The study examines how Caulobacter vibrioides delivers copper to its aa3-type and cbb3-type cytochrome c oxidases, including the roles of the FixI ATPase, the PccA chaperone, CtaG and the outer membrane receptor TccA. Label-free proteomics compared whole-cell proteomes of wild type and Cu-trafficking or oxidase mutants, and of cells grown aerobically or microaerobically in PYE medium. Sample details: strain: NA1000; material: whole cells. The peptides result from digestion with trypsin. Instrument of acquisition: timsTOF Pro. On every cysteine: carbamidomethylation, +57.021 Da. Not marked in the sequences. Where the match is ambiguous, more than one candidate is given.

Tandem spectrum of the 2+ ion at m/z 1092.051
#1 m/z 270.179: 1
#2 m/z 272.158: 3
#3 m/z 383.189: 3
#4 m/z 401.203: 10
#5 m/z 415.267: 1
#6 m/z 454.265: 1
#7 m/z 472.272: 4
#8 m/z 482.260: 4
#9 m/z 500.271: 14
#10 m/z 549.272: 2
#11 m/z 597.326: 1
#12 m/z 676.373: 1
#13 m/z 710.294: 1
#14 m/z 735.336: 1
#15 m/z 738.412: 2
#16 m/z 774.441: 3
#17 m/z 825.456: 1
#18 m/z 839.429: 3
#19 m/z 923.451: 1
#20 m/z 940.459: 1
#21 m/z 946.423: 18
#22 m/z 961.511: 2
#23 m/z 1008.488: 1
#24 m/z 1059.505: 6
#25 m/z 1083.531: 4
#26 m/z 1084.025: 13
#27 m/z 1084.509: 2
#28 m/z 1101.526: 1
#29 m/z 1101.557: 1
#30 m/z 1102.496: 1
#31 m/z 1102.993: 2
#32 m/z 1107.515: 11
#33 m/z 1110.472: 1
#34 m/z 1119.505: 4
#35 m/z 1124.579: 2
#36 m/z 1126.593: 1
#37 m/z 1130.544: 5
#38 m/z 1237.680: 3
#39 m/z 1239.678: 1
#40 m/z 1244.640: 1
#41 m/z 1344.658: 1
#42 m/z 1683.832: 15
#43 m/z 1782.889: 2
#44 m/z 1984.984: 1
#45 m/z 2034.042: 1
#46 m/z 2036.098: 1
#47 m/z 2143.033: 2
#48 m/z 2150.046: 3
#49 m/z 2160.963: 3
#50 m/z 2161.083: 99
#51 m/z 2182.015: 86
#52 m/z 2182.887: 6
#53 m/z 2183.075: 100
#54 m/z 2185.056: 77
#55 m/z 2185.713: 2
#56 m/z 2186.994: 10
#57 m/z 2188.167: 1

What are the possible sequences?
SIAEVPNGATIAIPNDASTEGR
Certainty: 99%

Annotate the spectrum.
y5 549.272
y7 735.336
y9 946.423
y10 1059.505
y11 1130.544
y13 1344.658
y17 1683.832
y18 1782.889
b3 272.158
b4 401.203
b5 500.271
b6 597.326
b9 839.429
b10 940.459
b12 1124.579
b13 1237.680
b4-H2O 383.189
b5-H2O 482.260
b10-NH3 923.451
p-NH3(2+) 1083.531

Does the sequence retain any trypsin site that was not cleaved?
Zero missed sites.

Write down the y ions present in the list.
y5, y7, y9, y10, y11, y13, y17 and y18.